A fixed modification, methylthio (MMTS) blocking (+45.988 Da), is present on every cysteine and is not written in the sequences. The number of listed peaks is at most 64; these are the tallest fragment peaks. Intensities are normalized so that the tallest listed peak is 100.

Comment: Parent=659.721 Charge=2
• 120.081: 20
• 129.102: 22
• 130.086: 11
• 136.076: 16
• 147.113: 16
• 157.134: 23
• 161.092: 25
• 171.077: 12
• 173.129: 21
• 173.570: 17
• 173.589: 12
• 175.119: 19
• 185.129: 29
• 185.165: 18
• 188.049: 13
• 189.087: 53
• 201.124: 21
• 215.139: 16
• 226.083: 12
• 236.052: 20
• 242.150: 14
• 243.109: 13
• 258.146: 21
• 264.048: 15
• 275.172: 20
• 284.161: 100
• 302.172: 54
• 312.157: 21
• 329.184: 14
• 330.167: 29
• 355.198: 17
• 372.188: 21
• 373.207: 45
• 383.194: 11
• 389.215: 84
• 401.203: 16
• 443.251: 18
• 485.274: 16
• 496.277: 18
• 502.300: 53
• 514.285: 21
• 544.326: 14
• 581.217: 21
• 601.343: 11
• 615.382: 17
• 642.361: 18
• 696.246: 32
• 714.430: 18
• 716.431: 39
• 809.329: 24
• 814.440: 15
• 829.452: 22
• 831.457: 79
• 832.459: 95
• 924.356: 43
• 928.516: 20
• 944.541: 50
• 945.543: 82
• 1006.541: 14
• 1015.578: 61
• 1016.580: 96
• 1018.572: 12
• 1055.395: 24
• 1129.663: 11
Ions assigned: y1+ +R 175.12; y4+ +ECQ 581.22; y5+ +D 696.25; y6+ +I 809.33; y7+ +D 924.36; y8+ +M 1055.40; b2+ +NC 264.05; a2+ 236.05
Call: NCMDIDECQR
Estimated probability: 90%
Modified residues: only the fixed ones
Intensity explained: 11%
Protein: Fibrillin-1 (Fbn1, Q61554)
Species: Mus musculus
Measured neutral mass: 1317.427 Da
Order not fixed by the main ion series: N1-C2, E7-Q9
Likely interfering peptide: TSIAIDTIINQK, charge 2, m/z 658.87; its peaks: y1+ 147.11; b2+ 189.09; y2+ 275.17; b3+ 302.17; b4+ 373.21; y3+ 389.22; y4+ 502.30; y5+ 615.38; y6+ 716.43; y7+ 831.46; y8+ 944.54; y9+ 1015.58

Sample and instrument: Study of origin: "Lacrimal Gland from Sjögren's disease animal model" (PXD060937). Sample species: Mus musculus. Sample conditions: material: lacrimal gland; strain: NOR/LtJ (NOD-derived); health: Sjögren's disease model (dry eye); time: 38 weeks of age; extract: urea lysate, S-Trap tryptic digest. Protein digestion was performed with trypsin. For these measurements the instrument was Orbitrap Fusion ETD and fragmentation was done by HCD.